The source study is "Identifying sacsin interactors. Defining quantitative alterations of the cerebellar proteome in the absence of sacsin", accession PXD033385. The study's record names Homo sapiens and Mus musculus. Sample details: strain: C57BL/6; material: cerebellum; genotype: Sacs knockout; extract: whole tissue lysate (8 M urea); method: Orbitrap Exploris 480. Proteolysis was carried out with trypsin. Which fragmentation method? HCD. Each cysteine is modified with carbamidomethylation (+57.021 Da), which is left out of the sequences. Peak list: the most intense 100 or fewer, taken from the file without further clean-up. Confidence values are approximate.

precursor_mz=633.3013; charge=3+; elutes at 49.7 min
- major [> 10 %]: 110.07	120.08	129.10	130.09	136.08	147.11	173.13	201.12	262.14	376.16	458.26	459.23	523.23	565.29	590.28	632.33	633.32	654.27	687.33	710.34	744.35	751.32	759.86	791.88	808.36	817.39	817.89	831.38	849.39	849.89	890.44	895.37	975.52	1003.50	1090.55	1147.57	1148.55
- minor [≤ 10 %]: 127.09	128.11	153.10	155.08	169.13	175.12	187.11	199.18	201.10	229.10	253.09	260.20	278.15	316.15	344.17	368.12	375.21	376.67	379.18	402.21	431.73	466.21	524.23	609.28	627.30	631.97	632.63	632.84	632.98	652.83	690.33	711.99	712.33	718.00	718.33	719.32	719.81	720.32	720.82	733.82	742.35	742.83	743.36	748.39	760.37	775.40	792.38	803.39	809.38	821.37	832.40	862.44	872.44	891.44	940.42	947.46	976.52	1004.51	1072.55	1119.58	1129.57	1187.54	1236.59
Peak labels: 175.12 y1, 379.18 y3, 466.21 y4, 523.23 y5, 654.27 y6, 751.32 y7, 376.16 y7++, 808.36 y8, 895.37 y9, 742.35 y14++, 791.88 y15++, 849.39 y16++, 201.12 b2, 316.15 b3, 890.44 b8, 1003.50 b9, 1090.55 b10, 1147.57 b11, 402.21 y4-CH4SO, 590.28 y6-CH4SO, 687.33 y7-CH4SO, 344.17 y7-CH4SO++, 744.35 y8-CH4SO, 831.38 y9-CH4SO, 1148.55 y12-CH4SO, 733.82 y14-NH3++, 817.39 y16-CH4SO++, 1072.55 b10-H2O, 1129.57 b11-H2O, 565.29 b11-H2O++, 173.13 a2, 975.52 a9, 1119.58 a11, 627.30 precursor-H2O+++, 127.09 internal GP-CO, 155.08 internal GP, 201.10 internal PM-CO, 229.10 internal PM, 120.08 immonium F, 376.67 y7++ 13C, 524.23 y5 13C, 792.38 y15++ 13C, 817.89 y16-CH4SO++ 13C, 849.89 y16++ 13C, 891.44 b8 13C, 1004.51 b9 13C
Proposed sequence: SIDVDRGFLSGPMGSGM(+15.99)R
Confidence: near certain, 99%
Theoretical neutral mass: 1896.8822 Da | Mass error: -0.1 ppm | Backbone bonds with an ion: 12 of 17 | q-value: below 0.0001 | Source protein: Myelin expression factor 2 (Myef2, Q8C854)